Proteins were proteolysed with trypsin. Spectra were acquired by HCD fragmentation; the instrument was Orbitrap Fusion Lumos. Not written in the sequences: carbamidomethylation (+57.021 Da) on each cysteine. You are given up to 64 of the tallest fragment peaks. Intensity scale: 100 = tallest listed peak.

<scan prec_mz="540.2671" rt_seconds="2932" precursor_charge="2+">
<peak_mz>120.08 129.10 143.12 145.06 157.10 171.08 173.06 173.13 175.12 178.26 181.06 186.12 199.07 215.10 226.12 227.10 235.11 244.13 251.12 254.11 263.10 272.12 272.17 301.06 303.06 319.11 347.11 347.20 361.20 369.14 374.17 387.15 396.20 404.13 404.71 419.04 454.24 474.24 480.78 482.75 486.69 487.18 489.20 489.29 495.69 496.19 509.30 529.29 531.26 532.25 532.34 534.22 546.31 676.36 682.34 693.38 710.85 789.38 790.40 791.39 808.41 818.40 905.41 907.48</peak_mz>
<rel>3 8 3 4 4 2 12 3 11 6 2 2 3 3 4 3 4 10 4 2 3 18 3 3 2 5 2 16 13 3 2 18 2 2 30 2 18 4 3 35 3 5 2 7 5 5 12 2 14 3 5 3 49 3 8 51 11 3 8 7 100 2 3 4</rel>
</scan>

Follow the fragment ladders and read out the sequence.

The precursor, m/z 540.2671 with charge state 2+, has neutral mass 1078.520 Da.

From the C-terminus, the y series, with water plus one proton (19.018) as its origin:
y1 175.12: +156.10 = R
y2 361.20: +186.08 = W
y3 489.29: +128.09 = K
y4 546.31: +57.02 = G
y5 693.38: +147.07 = F
y6 808.41: +115.03 = D
y7 907.48: +99.07 = V
From the last y ion to the intact peptide (MH+): 172.05 = possibly D + G (order not shown)

Stepping through the b ions from the N-terminus, beginning from a proton (1.007):
b2 173.06: +172.05 = possibly D + G (order not shown)
b3 272.12: +99.06 = V
b4 387.15: +115.03 = D
b5 534.22: +147.07 = F
b? 905.41: +371.19 = residues left unassigned
MH+ minus water minus the last b ion: 156.11 = R

The steps fix [172.05]VDFGKWR, where a mass stands for residues that they leave open.

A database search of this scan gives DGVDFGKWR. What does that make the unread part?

The gap of 172.05 is DG, calculated 172.048.
Peptide mass: 1078.520 Da (calculated).

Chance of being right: 99%
Fragment annotation: 120.08 Imm-F, 129.10 int GV-CO, 145.06 a2+, 157.10 int GV, 173.06 b2+, 175.12 y1+, 186.12 int GK, 215.10 int VD, 235.11 int DF-CO, 244.13 a3+, 254.11 b3-H2O+, 263.10 int DF, 272.12 b3+, 347.20 y5++, 361.20 y2+, 369.14 b4-H2O+, 387.15 b4+, 396.20 y6-NH3++, 404.71 y6++, 454.24 y7++, 474.24 y8-NH3++, 482.75 y8++, 489.29 y3+, 529.29 y4-NH3+, 531.26 prec-H2O++, 534.22 b5+, 546.31 y4+, 676.36 y5-NH3+, 693.38 y5+, 790.40 y6-H2O+, 791.39 y6-NH3+, 808.41 y6+, 905.41 b8+, 907.48 y7+